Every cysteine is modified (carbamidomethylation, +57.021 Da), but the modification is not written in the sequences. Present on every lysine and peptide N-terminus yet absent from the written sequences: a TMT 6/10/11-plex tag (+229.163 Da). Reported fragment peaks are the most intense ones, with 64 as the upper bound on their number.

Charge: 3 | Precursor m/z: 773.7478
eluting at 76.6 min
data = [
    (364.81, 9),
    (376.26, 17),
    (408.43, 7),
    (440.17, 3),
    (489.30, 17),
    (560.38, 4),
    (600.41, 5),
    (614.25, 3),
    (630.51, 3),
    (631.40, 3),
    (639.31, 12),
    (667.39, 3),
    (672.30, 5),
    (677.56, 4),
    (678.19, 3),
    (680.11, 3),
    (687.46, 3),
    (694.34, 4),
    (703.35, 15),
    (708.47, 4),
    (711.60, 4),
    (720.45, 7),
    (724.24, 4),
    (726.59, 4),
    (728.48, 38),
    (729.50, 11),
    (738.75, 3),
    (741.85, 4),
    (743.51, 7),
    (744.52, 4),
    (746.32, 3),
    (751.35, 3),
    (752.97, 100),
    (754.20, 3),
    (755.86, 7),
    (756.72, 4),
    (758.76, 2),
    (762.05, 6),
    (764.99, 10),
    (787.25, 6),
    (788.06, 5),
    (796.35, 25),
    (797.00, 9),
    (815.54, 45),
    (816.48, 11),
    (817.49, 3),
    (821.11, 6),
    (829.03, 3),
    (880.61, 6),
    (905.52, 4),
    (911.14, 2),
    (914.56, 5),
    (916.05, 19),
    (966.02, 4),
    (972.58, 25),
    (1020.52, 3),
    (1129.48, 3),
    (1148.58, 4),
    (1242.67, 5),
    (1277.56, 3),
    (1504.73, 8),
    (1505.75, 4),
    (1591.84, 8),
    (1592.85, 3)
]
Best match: ELQSM[Oxidation]ADQEQVSPAAIK
Confidence in the match: 99%
Formula: C93[13C]8H169N23[15N]2O34S | Calculated monoisotopic mass: 2318.2194 Da | Intensity explained: 70% | Backbone bonds with an ion: 13 of 16 | Protein match: Pyrroline-5-carboxylate reductase 1, mitochondrial (PYCR1, P32322) | Location: 267-283 | Residues whose order the peaks leave open: E1-Q3, P13-A14
Fragment annotation:
y5 2+: 364.81
y1: 376.26
y6 2+: 408.43
y2: 489.30
y3: 560.38
b3: 600.41
b9 2+: 639.31
b4: 687.46
b10-H2O 2+: 694.34
b10 2+: 703.35
y5: 728.48
y5 isotope: 729.50
y12 2+: 743.51
b11 2+: 752.97
b12 2+: 796.35
y6: 815.54
y6 isotope: 816.48
b14 2+: 880.61
b6: 905.52
y7: 914.56
b15 2+: 916.05
b7: 1020.52
b8: 1148.58
b9: 1277.56
b11: 1504.73
b11 isotope: 1505.75
b12: 1591.84
b12 isotope: 1592.85

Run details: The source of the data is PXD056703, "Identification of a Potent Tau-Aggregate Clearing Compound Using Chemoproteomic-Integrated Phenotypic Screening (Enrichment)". Biological source: Homo sapiens. The sample: strain: SH-SY5Y; material: cell lysate; extract: streptavidin enrichment of probe-labelled proteins. Enzyme used for proteolysis: trypsin. Setup: Orbitrap Fusion Lumos, CID. Expect fragment mass errors of up to 0.5 m/z.